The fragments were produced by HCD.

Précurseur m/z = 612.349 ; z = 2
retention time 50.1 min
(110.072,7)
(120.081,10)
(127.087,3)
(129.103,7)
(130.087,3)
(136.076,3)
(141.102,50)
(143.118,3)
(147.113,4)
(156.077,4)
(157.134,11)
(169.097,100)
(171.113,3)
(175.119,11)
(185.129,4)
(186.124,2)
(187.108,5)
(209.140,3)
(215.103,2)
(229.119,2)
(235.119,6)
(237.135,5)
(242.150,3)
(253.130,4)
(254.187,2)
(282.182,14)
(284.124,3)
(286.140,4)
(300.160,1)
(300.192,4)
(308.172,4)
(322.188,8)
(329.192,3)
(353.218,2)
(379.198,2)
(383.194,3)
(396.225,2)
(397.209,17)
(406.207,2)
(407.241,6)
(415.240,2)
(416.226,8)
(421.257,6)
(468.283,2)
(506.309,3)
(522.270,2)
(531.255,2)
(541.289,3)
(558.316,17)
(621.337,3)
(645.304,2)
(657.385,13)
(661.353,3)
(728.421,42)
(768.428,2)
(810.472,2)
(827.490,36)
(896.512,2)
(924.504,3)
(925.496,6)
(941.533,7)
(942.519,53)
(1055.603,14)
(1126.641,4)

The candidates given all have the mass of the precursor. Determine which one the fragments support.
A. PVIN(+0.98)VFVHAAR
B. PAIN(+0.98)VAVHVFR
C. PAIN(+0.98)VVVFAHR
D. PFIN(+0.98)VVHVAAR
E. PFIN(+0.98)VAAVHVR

B, which is PAIN(+0.98)VAVHVFR.

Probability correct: 99%
Identified fragments: {"imm H": 110.072, "imm F": 120.081, "a2": 141.102, "VA-CO internal": 143.118, "AI-CO internal": 157.134, "b2": 169.097, "VA internal": 171.113, "y1": 175.119, "AI internal": 185.129, "N(+0.98)V-CO internal": 187.108, "VH-CO internal": 209.140, "N(+0.98)V internal": 215.103, "IN(+0.98) internal": 229.119, "VH internal": 237.135, "a3": 254.187, "b3": 282.182, "N(+0.98)VA internal": 286.140, "AVH internal": 308.172, "y2": 322.188, "b4-H2O": 379.198, "b4": 397.209, "VAVH internal": 407.241, "y3": 421.257, "y4-NH3": 541.289, "y4": 558.316, "y5": 657.385, "y6": 728.421, "y7": 827.490, "y8-NH3": 925.496, "y8": 942.519, "y9": 1055.603, "y10": 1126.641}